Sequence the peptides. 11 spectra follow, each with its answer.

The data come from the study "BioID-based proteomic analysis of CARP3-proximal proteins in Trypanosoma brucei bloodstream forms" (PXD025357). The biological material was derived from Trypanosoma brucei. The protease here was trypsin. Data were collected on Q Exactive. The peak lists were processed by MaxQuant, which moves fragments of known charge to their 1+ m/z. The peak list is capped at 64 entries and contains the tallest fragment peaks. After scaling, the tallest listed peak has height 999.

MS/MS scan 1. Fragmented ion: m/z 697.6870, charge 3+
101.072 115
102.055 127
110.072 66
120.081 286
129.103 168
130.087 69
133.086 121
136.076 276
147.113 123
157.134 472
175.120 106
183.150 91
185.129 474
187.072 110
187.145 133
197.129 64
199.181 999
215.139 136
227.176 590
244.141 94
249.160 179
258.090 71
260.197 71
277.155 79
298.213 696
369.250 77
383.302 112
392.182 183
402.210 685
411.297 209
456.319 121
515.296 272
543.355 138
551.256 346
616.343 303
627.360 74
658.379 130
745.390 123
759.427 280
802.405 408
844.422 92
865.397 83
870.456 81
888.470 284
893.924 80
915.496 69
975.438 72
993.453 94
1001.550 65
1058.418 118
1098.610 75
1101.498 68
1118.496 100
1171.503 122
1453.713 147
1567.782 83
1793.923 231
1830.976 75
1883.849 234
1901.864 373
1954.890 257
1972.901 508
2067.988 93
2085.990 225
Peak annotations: y1 at 147.113; y2 at 260.197; y4 at 456.319; y5 at 543.355; y6 at 658.379; y7 at 759.427; y8 at 888.470; y9 at 1001.550; y10 at 1098.610; b2 at 277.155; b3 at 392.182; b9 at 993.453; y1-H2O at 129.103; y1-NH3 at 130.087; y8-H2O at 870.456; b9-H2O at 975.438; a2 at 249.160; Imm-Q at 101.072; Imm-E at 102.055; Imm-Y at 136.076
Proposed sequence: LYDLQTDSGPLETDSPVLK
Reliability: 99%

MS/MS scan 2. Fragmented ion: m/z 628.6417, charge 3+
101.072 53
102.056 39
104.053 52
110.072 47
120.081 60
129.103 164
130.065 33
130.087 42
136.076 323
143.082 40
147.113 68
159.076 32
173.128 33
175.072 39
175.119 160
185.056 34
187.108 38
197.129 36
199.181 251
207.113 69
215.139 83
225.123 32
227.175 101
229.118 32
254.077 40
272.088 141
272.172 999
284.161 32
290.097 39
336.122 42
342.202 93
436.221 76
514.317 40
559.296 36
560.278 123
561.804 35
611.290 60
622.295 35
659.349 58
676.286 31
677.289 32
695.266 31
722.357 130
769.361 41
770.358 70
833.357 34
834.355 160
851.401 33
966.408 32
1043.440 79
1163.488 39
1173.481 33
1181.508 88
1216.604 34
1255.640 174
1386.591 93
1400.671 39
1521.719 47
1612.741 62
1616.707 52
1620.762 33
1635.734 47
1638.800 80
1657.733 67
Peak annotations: y1 at 175.119; y2 at 272.172; y14 at 1657.733; b2 at 227.175; b3 at 342.202; b12 at 1400.671; b14 at 1612.741; a2 at 199.181; internal LD at 229.118; Imm-E at 102.056; Imm-H at 110.072; Imm-Y at 136.076
Proposed sequence: LLDVEGYKHTDEPDPR
Reliability: 90%

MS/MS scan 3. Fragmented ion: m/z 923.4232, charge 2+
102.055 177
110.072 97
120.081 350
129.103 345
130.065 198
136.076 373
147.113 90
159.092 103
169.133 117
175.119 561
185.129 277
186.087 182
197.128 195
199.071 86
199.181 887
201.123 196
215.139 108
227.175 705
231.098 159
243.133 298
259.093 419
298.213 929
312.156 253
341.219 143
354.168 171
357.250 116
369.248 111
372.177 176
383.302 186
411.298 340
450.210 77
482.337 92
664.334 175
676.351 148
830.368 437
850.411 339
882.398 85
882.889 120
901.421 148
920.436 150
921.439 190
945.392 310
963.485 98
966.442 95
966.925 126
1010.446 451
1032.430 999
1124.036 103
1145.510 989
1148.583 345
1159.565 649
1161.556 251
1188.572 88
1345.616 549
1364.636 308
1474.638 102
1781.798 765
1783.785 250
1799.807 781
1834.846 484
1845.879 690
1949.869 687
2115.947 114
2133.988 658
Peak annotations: y1 at 175.119; y6 at 830.368; y7 at 945.392; y8 at 1032.430; y9 at 1145.510; y11 at 1345.616; b2 at 259.093; b3 at 372.177; b3-H2O at 354.168; a1 at 102.055; a2 at 231.098; Imm-Y at 136.076
Proposed sequence: EELESLLSDYYEAER
Reliability: 99%

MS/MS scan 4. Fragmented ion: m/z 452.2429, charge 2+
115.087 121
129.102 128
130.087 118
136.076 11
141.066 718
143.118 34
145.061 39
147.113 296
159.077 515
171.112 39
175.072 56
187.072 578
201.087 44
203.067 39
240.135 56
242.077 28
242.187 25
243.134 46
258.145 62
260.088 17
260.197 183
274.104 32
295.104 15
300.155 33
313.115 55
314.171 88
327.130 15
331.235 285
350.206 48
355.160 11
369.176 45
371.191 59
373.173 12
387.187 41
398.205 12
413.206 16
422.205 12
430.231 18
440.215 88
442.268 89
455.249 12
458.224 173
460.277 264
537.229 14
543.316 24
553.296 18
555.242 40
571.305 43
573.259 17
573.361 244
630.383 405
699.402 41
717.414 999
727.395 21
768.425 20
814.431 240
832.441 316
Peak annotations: y1 at 147.113; y2 at 260.197; y3 at 331.235; y4 at 460.277; y5 at 573.361; y6 at 630.383; y7 at 717.414; y8 at 832.441; b2 at 187.072; b3 at 274.104; y1-H2O at 129.102; y1-NH3 at 130.087; y2-H2O at 242.187; y4-H2O at 442.268; y7-H2O at 699.402; y7-H2O++ at 350.206; y8-H2O at 814.431; b4-H2O at 313.115; b6-H2O at 555.242; a2 at 159.077; internal GL-CO at 143.118; internal SG at 145.061; internal GL at 171.112; internal DS-CO at 175.072; internal EA at 201.087; internal DS at 203.067; internal SGL-H2O at 240.135; internal DSG-H2O at 242.077; internal LE at 243.134; internal SGL at 258.145; internal DSG at 260.088; internal GLE at 300.155; internal LEA at 314.171; internal GLEA at 371.191; internal DSGL at 373.173; internal SGLE at 387.187
Proposed sequence: ADSGLEALK
Reliability: 99%

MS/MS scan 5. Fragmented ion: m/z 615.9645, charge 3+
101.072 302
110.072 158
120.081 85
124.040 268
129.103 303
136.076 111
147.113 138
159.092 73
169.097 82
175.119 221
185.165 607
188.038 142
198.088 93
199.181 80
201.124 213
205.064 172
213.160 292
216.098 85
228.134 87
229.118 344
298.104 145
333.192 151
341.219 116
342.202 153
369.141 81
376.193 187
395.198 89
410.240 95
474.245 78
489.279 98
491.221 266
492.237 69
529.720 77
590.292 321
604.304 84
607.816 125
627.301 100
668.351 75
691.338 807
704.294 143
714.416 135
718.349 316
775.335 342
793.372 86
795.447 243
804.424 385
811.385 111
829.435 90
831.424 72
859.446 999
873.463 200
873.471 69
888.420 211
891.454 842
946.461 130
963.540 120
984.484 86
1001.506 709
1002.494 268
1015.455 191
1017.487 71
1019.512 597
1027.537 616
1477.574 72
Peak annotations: y1 at 175.119; y4 at 489.279; y5 at 604.304; y6 at 718.349; y8 at 946.461; b5 at 627.301; b9 at 1015.455; b7-H2O at 811.385; Imm-H at 110.072; Imm-F at 120.081
Proposed sequence: RHAFDTTADINDVNTR
Reliability: 90%

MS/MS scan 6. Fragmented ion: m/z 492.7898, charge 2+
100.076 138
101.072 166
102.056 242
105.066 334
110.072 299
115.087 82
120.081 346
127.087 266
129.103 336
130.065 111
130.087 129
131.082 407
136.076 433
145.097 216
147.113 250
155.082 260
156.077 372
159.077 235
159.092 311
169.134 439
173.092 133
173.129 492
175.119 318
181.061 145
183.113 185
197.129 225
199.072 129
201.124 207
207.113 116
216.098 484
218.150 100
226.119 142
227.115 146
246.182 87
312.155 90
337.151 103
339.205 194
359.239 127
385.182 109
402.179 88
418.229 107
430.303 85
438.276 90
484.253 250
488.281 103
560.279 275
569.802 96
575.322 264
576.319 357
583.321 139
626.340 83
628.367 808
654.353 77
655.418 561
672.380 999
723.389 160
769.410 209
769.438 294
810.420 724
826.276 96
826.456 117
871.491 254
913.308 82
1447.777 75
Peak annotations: y1 at 147.113; y2 at 218.150; y4 at 430.303; y6 at 655.418; y8 at 871.491; b2 at 201.124; y1-H2O at 129.103; y1-NH3 at 130.087; b2-H2O at 183.113; b3-H2O at 312.155; a2 at 173.129; Imm-Q at 101.072; Imm-E at 102.056
Proposed sequence: LSEPQLVAK
Reliability: 99%

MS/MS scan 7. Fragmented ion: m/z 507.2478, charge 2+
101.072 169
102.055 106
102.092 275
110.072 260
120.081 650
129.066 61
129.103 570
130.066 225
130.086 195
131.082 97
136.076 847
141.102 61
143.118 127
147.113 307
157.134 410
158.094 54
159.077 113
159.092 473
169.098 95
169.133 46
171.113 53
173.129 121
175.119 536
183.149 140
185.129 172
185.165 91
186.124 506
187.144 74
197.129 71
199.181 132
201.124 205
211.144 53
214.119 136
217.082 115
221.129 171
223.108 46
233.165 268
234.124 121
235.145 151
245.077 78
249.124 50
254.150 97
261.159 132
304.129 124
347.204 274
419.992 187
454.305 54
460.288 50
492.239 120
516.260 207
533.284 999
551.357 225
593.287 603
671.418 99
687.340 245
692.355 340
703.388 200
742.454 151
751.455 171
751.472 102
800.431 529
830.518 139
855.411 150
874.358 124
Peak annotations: y1 at 175.119; y3 at 492.239; y4 at 593.287; y5 at 692.355; y6 at 855.411; b2 at 159.077; y1-NH3 at 158.094; b3-H2O at 304.129; a2 at 131.082; Imm-Y at 136.076; Imm-W at 159.092
Proposed sequence: ASYVTMWR
Reliability: 99%

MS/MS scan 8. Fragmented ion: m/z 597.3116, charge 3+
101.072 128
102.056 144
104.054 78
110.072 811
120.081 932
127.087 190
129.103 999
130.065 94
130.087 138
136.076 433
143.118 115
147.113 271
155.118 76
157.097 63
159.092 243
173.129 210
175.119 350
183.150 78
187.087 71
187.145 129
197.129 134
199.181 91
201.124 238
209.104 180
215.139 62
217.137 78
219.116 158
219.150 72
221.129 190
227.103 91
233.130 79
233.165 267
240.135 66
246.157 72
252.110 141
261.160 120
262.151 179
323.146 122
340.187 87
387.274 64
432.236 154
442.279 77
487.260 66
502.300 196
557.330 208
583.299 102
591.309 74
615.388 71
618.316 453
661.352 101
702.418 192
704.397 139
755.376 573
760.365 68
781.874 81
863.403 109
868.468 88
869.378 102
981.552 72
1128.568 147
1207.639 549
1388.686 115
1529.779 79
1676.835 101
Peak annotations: y1 at 175.119; y2 at 246.157; y3 at 432.236; y4 at 618.316; y5 at 755.376; y7 at 981.552; y9 at 1207.639; y10++ at 661.352; y12 at 1529.779; y13 at 1676.835; b2 at 261.160; b5 at 583.299; a2 at 233.165; prec-H2O+++ at 591.309; internal AH at 209.104; internal PE at 227.103; internal HN at 252.110; internal AHN at 323.146; internal PEL at 340.187; Imm-E at 102.056; Imm-H at 110.072; Imm-F at 120.081; Imm-W at 159.092
Proposed sequence: LFAHNPELLHWWAR
Reliability: 99%

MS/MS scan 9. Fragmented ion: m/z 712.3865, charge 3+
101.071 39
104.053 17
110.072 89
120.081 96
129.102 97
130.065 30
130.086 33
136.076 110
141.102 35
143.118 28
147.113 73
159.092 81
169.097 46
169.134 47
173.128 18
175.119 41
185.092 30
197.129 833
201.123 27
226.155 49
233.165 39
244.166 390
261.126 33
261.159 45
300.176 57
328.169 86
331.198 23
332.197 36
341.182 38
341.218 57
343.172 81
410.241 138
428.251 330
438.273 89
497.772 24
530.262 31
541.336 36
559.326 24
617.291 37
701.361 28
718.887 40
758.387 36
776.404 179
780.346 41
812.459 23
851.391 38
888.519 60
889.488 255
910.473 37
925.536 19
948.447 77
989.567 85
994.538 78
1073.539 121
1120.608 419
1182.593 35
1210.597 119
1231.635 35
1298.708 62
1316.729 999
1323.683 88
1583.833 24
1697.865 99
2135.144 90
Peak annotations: y1 at 147.113; y2 at 244.166; y3 at 341.218; y4 at 438.273; y7 at 812.459; b3 at 343.172; b9 at 910.473; b10 at 1073.539; b11 at 1210.597; b12 at 1323.683; b13++ at 718.887; b14 at 1583.833; b15 at 1697.865; y1-H2O at 129.102; y1-NH3 at 130.086; y2-H2O at 226.155; prec at 2135.144; Imm-H at 110.072; Imm-F at 120.081; Imm-Y at 136.076
Proposed sequence: RADPVTGNVYHLIFNPPPK
Reliability: 99%

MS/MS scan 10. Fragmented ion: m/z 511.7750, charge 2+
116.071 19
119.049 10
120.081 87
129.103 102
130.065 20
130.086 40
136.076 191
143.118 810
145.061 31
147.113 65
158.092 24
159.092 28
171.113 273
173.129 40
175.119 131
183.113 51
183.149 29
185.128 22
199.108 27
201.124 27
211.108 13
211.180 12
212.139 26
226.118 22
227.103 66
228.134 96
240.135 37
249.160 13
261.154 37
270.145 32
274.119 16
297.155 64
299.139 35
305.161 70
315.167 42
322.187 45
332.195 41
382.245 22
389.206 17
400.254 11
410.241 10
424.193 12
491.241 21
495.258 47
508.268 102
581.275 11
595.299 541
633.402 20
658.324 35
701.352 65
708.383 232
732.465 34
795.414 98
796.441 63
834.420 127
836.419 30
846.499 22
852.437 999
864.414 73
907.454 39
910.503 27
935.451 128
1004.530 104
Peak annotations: y1 at 175.119; y2 at 322.187; y3 at 508.268; y4 at 595.299; y5 at 708.383; y6 at 795.414; y7 at 852.437; b2 at 171.113; b3 at 228.134; b4 at 315.167; y1-NH3 at 158.092; y2-NH3 at 305.161; y3-NH3 at 491.241; y6-H2O++ at 389.206; y7-H2O at 834.420; b4-H2O at 297.155; b5-H2O at 410.241; a2 at 143.118; internal GS at 145.061; internal SI-CO at 173.129; internal SI-H2O at 183.113; internal SI at 201.124; internal SW at 274.119; Imm-F at 120.081; Imm-W at 159.092
Proposed sequence: GLGSISWFR
Reliability: 99%

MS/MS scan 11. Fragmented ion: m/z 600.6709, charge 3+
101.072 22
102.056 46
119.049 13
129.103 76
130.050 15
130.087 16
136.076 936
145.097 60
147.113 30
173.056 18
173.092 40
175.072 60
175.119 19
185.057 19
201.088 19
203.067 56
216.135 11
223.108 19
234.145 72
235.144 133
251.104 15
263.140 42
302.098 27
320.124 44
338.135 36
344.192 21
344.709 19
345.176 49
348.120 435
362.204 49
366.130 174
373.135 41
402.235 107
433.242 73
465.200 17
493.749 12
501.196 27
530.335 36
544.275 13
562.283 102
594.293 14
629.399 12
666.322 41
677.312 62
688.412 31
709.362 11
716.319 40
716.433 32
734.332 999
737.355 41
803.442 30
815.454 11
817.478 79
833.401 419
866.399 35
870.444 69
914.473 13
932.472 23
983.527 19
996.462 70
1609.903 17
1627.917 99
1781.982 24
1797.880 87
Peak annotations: y1 at 147.113; y4 at 402.235; y5 at 530.335; y6 at 629.399; y7 at 716.433; y8 at 817.478; y16 at 1627.917; b2 at 173.092; b9 at 870.444; b10 at 983.527; y1-H2O at 129.103; y1-NH3 at 130.087; y16-H2O at 1609.903; a2 at 145.097; Imm-Q at 101.072
Proposed sequence: TATQRPSGALTSVKPGTK
Reliability: 90%